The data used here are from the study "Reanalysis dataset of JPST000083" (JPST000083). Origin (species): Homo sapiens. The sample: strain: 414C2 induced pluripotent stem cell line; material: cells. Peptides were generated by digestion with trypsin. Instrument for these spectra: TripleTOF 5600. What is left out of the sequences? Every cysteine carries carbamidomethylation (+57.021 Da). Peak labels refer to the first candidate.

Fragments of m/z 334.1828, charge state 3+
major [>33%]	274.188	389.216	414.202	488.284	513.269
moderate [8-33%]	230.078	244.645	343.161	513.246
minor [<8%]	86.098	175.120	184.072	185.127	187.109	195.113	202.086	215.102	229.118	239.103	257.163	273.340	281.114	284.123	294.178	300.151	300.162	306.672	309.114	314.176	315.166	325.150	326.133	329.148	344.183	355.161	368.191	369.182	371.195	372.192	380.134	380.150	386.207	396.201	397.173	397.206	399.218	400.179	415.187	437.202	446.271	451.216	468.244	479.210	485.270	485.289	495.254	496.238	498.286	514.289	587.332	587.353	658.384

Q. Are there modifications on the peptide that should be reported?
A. No modification to report.

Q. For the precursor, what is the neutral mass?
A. In daltons, 999.527, from (m/z − 1.00728) × 3.

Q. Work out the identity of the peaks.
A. y1 +R (175.120) | y2 +V (274.188) | y3 +D (389.216) | y3 2+ (195.113) | y4 +V (488.284) | y4 2+ (244.645) | y5 +V (587.353) | y5 2+ (294.178) | y6 +A (658.384) | b2 +ND (230.078) | b3 +L (343.161) | b4 +A (414.202) | b5 +V (513.269) | y2-NH3 (257.163) | y3-NH3 (372.192) | b3-H2O (325.150) | b3-NH3 (326.133) | b4-NH3 (397.173) | b5-H2O (495.254) | b5-NH3 (496.238) | a2 (202.086) | a3 (315.166) | a4 (386.207) | a5 (485.270) | internal-VD-CO (187.109) | internal-VD (215.102) | internal-DL (229.118) | Imm-L/I (86.098)

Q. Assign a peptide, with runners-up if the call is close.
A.
1. NDLAVVDVR	0.99

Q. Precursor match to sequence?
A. Error in ppm: -8.3 (calculated m/z 334.1856).

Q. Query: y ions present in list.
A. y1, y2, y3, y4, y5 and y6.

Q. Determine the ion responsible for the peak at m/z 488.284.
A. What appears at m/z 488.284 is y4, namely the last 4 residues (VDVR), charge 1+.